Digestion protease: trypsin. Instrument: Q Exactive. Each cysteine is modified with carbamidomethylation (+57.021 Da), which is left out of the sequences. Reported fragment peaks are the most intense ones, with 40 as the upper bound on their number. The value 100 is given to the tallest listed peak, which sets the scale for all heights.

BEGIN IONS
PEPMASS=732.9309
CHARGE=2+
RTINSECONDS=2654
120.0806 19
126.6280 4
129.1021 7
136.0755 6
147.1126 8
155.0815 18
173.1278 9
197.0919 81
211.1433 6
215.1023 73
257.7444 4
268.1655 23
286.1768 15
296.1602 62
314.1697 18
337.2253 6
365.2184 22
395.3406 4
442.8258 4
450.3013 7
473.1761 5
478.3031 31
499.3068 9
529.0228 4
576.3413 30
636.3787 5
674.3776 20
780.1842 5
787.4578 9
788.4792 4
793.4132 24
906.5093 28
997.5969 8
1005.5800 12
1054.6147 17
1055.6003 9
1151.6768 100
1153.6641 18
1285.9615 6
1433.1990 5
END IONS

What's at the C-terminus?
K = lysine.

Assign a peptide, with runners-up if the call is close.
[+42.0106]-ATVPGPLIWEIVK
Certainty: very likely

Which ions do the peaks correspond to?
* 129.1021 = y1-H2O
* 147.1126 = y1
* 155.0815 = int. PG
* 197.0919 = b2-H2O
* 211.1433 = int. PL
* 215.1023 = b2
* 268.1655 = int. GPL
* 286.1768 = a3
* 296.1602 = b3-H2O
* 314.1697 = b3
* 365.2184 = int. PGPL
* 478.3031 = int. PGPLI
* 499.3068 = y8^2
* 576.3413 = y10^2
* 674.3776 = y5
* 787.4578 = y6
* 997.5969 = y8
* 1054.6147 = y9
* 1151.6768 = y10

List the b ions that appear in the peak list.
b2 and b3.

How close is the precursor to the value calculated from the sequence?
That is an error of +5.8 ppm, since the calculated m/z is 732.9267.